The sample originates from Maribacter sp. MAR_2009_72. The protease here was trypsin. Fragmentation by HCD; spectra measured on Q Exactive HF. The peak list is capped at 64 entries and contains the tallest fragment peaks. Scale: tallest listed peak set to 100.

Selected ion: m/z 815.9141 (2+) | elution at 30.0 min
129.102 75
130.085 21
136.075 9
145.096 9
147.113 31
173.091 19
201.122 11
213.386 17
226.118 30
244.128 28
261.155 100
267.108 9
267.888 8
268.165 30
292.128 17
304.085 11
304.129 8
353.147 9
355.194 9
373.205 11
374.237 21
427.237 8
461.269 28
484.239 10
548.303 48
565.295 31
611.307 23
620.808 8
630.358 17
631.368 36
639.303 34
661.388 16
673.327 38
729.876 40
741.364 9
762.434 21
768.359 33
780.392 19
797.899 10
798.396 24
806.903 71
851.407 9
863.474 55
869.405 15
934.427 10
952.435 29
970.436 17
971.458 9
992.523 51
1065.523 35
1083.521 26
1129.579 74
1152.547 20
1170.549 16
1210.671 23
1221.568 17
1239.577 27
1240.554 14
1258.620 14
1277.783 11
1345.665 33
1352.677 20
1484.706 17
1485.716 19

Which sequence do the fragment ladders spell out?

Given a precursor m/z of 815.9141 and a charge of 2+, the neutral mass equals 1629.814 Da.

The y ions, taken from the C-terminus, build up from water plus a proton (19.018):
y1 147.113: +128.095 = K
y2 261.155: +114.042 = N
y3 374.237: +113.082 = L/I
y4 461.269: +87.032 = S
y5 548.303: +87.034 = S
y6 661.388: +113.085 = L/I
y7 762.434: +101.046 = T
y8 863.474: +101.040 = T
y9 992.523: +129.049 = E
y10 1129.579: +137.056 = H
y11 1258.620: +129.041 = E
y12 1345.665: +87.045 = S
Gap from the last y ion to MH+: 285.16 = maybe E + R, or V + W; order not shown

b ladder as read from the N-terminus, with a proton (1.007) as the base:
b2 173.091: +172.084 = maybe A + T; order not shown
b4 373.205: +200.114 = maybe L/I + S, or T + V; order not shown
b6 639.303: +266.098 = maybe E + H; order not shown
b7 768.359: +129.056 = E
b8 869.405: +101.046 = T
b9 970.436: +101.031 = T
b10 1083.521: +113.085 = L/I
b11 1170.549: +87.028 = S
b ion 1484.706: +314.157 = maybe K + W, or Q + W; order not shown
From the final b ion to the full peptide (MH+, water subtracted): 128.10 = K

Between the cleavages of b 173.091 and y 1345.665, by the precursor mass: 113.07 = L/I

Sequence with mass gaps: [172.084 Da]LSEHETTLSSLNK. Read L as L or I.

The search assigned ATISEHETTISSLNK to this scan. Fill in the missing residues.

The gap of 172.084 is AT, calculated 172.085.
Whole peptide: calculated 1629.821 Da, measured 1629.814.

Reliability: firm, 99%
Peak annotations: 129.102 (y(1)-18), 130.085 (y(1)-17), 145.096 (a(2)), 147.113 (y(1)), 173.091 (b(2)), 201.122 (int(IS)), 244.128 (y(2)-17), 261.155 (y(2)), 267.108 (int(EH)), 268.165 (b(3)-18), 355.194 (b(4)-18), 373.205 (b(4)), 374.237 (y(3)), 461.269 (y(4)), 484.239 (b(5)-18), 548.303 (y(5)), 565.295 (y(10)^2+), 611.307 (a(6)), 620.808 (y(11)-18^2+), 639.303 (b(6)), 661.388 (y(6)), 673.327 (y(12)^2+), 729.876 (y(13)^2+), 762.434 (y(7)), 768.359 (b(7)), 780.392 (y(14)^2+), 806.903 (precursor-18^2+), 863.474 (y(8)), 869.405 (b(8)), 952.435 (b(9)-18), 970.436 (b(9)), 992.523 (y(9)), 1065.523 (b(10)-18), 1083.521 (b(10)), 1129.579 (y(10)), 1152.547 (b(11)-18), 1170.549 (b(11)), 1239.577 (b(12)-18), 1258.620 (y(11)), 1345.665 (y(12)), 1352.677 (b(13)-18), 1484.706 (b(14)), 1485.716 (b(14) M+1)